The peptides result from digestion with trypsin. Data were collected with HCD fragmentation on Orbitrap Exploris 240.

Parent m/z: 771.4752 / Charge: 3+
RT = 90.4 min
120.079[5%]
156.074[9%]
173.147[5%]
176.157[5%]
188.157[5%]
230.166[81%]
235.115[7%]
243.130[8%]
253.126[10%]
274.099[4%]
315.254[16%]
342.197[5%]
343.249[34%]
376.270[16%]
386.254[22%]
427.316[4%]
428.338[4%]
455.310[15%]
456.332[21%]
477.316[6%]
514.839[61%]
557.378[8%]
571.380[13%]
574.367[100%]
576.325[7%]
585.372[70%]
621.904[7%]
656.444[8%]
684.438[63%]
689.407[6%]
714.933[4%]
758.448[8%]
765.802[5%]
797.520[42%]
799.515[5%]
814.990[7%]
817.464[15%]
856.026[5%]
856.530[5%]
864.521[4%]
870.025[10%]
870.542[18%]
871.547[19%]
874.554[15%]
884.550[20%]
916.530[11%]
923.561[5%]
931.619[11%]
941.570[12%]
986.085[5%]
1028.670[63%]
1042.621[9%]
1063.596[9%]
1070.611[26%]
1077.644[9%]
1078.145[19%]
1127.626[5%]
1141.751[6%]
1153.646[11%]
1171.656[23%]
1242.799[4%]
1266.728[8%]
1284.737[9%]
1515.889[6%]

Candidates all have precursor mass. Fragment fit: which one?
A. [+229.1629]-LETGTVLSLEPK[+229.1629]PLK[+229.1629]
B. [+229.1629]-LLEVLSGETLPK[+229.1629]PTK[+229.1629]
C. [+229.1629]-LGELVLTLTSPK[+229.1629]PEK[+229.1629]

B
b and y ions matched in the spectrum: 3 for A, 26 for B and 3 for C.

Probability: 99%
Fragment annotation: 376.27 y1 +K[+229.1629], 477.32 y2 +T, 574.37 y3 +P, 931.62 y4 +K[+229.1629], 1028.67 y5 +P, 514.84 y5++, 1141.75 y6 +L, 571.38 y6++, 1242.80 y7 +T, 621.90 y7++, 714.93 y9++ +GE, 1515.89 y10 +S, 758.45 y10++, 814.99 y11++ +L, 864.52 y12++ +V, 343.25 b1 +[+229.1629]-L, 456.33 b2 +L, 585.37 b3 +E, 684.44 b4 +V, 797.52 b5 +L, 884.55 b6 +S, 941.57 b7 +G, 1070.61 b8 +E, 1171.66 b9 +T, 1284.74 b10 +L, 870.03 b12++ +PK[+229.1629], 923.56 b7-H2O, 1153.65 b9-H2O, 1266.73 b10-H2O, 315.25 a1, 428.34 a2, 557.38 a3, 656.44 a4, 1042.62 a8, 765.80 prec-NH3+++, 243.13 internal LE, 274.10 internal SGE, 342.20 internal LEV, 427.32 internal PK[+229.1629]-CO, 455.31 internal PK[+229.1629], 230.17 intact tag